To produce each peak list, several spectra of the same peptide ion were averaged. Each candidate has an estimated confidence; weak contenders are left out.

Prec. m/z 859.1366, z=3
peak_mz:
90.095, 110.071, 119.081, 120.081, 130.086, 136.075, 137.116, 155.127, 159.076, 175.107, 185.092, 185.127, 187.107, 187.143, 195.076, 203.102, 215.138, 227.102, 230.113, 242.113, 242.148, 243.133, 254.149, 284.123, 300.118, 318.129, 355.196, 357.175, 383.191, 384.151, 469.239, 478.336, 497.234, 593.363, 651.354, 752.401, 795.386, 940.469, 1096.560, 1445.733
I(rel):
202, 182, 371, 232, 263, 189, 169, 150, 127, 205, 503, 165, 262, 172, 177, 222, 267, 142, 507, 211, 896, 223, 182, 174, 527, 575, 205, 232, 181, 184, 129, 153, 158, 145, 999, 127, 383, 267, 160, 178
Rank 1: R[Label:13C(6)15N(4)]VVINKDTTTIIDGVGEEAAIQGR[Label:13C(6)15N(4)]
How sure: 60%
Peak identities:
- y1, 185.127
- y2, 242.148
- y9, 940.469
- y11, 1096.560
- b4, 478.336

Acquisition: The sample was sourced from Escherichia coli. For these spectra the fragmentation method was HCD.